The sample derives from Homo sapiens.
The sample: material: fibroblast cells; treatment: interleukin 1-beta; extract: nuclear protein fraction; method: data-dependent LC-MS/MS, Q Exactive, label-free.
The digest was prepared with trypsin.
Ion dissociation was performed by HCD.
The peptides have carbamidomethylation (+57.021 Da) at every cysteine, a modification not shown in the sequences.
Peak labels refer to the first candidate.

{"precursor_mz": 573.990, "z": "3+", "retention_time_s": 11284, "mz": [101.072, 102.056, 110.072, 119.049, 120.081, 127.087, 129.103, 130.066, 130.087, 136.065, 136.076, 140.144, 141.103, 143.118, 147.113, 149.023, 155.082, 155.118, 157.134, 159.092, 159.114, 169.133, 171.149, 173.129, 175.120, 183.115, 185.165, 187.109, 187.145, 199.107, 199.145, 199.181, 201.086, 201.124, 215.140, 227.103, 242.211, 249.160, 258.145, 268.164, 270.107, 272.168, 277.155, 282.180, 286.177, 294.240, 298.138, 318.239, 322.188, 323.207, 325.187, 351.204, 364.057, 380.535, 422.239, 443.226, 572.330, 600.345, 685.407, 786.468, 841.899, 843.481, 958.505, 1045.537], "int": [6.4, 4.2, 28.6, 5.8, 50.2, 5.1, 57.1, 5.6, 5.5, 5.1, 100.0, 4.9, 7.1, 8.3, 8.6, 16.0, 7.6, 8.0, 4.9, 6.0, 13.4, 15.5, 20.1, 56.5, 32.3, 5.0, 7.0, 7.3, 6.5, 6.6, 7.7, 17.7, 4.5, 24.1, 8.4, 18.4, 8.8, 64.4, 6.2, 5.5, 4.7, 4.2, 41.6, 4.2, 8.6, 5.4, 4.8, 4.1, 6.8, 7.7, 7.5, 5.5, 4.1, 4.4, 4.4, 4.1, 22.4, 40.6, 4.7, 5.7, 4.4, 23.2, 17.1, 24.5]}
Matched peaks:
175.120 y1 +R
322.188 y2 +F
572.330 y4 +HI
685.407 y5 +I
786.468 y6 +T
843.481 y7 +G
422.239 y7(2+)
958.505 y8 +N[+0.9840]
1045.537 y9 +S
277.155 b2 +YL
249.160 a2
159.114 internal VS-28
171.149 internal VV-28
173.129 internal SL-28
187.109 internal VS
187.145 internal TI-28
199.145 internal VV
201.124 internal SL
215.140 internal TI
268.164 internal VVS-18
286.177 internal VVS
110.072 Imm-H
120.081 Imm-F
136.076 Imm-Y
Possible sequences:
#1 YLVVSLSN[+0.9840]GTIHIFR (probable)
PTMs: deamidation on N8
Elemental formula: C80H126N20O22
Cleavages seen: 9 of 14
Protein: E3 ubiquitin-protein ligase TRIM56 (TRIM56, Q9BRZ2)
Residues: 735-749
Order taken from the database: Y1-L2, V3-L6, H12-I13